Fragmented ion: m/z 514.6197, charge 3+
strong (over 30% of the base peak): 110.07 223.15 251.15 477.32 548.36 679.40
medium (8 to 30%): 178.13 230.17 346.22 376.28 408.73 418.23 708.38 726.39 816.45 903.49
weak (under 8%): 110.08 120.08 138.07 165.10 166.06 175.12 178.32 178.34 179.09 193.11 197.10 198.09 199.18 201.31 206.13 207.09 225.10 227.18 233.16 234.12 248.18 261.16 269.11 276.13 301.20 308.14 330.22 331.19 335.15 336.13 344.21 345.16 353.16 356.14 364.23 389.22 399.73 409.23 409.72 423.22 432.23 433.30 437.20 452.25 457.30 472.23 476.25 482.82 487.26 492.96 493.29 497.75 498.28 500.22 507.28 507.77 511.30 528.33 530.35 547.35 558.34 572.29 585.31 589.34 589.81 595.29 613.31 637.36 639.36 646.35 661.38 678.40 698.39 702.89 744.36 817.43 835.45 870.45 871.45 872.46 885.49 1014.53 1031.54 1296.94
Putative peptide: HLLFQSHMATK(+229.16)
Probability: 99%
Runners-up: none
PTMs: a TMT 6/10/11-plex tag on K11
Monoisotopic mass: 1540.8387 Da
Matched intensity: 80%
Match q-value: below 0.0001
Source protein: Septin-10 (SEPTIN10, Q9P0V9)
Organism: Homo sapiens
Precursor neutral mass: 1540.837 Da
Stretches of unproven order: none
Peak labels: 376.28 (y1) | 477.32 (y2) | 548.36 (y3) | 679.40 (y4) | 816.45 (y5) | 408.73 (y5 2+) | 903.49 (y6) | 452.25 (y6 2+) | 589.81 (y8 2+) | 646.35 (y9 2+) | 702.89 (y10 2+) | 251.15 (b2) | 364.23 (b3) | 511.30 (b4) | 639.36 (b5) | 726.39 (b6) | 432.23 (b7 2+) | 497.75 (b8 2+) | 530.35 (y3-H2O) | 399.73 (y5-H2O 2+) | 1014.53 (y7-NH3) | 507.28 (y7-H2O 2+) | 507.77 (y7-NH3 2+) | 346.22 (b3-H2O) | 493.29 (b4-H2O) | 708.38 (b6-H2O) | 423.22 (b7-H2O 2+) | 223.15 (a2) | 698.39 (a6) | 197.10 (int(SH-CO)) | 199.18 (int(LL-CO)) | 207.09 (int(SH-H2O)) | 225.10 (int(SH)) | 227.18 (int(LL)) | 233.16 (int(LF-CO)) | 261.16 (int(LF)) | 269.11 (int(HM)) | 276.13 (int(FQ)) | 335.15 (int(QSH-H2O)) | 353.16 (int(QSH)) | 356.14 (int(SHM)) | 389.22 (int(LFQ)) | 476.25 (int(LFQS)) | 500.22 (int(FQSH)) | 110.07 (imm(H)) | 120.08 (imm(F)) | 230.17 (cleaved tag)

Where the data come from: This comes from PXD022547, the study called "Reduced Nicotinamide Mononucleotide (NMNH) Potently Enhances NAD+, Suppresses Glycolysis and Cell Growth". The sample was prepared from Homo sapiens. The sample: material: cultured cells. The proteins had been digested by trypsin. MS/MS on Orbitrap Fusion Lumos, fragmentation by HCD.